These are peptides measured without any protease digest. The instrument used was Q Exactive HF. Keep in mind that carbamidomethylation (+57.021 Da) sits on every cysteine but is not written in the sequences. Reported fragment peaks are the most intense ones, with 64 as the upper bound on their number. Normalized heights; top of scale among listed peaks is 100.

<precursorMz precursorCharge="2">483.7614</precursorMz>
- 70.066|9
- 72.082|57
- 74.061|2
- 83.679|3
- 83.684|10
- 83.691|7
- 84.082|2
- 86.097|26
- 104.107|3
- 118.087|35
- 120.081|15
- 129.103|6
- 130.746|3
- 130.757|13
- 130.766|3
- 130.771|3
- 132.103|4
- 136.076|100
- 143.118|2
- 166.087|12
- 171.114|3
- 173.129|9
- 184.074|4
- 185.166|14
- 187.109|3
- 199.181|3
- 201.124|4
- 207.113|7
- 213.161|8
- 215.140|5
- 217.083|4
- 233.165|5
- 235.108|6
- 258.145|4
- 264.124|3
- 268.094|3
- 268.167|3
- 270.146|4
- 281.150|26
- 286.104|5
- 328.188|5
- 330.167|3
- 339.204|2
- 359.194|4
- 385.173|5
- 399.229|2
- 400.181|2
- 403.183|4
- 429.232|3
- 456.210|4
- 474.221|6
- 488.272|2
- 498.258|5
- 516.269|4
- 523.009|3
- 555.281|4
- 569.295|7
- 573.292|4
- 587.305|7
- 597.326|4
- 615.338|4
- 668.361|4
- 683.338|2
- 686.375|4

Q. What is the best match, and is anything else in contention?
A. VLDTSVAYV
Confidence in the match: high, 99%

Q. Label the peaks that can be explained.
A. 118.087 is y1 | 281.150 is y2 | 213.161 is b2 | 328.188 is b3 | 429.232 is b4 | 516.269 is b5 | 615.338 is b6 | 686.375 is b7 | 498.258 is b5-18 | 597.326 is b6-18 | 668.361 is b7-18 | 185.166 is a2 | 488.272 is a5 | 143.118 is int VA-28 | 171.114 is int VA | 187.109 is int SV | 207.113 is int AY-28 | 217.083 is int DT | 235.108 is int AY | 258.145 is int SVA | 330.167 is int LDT | 359.194 is int TSVA | 403.183 is int DTSV | 72.082 is V immonium | 74.061 is T immonium | 86.097 is L/I immonium | 136.076 is Y immonium

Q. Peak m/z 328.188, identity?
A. m/z 328.188: b3, the first 3 residues (VLD), charge 1+.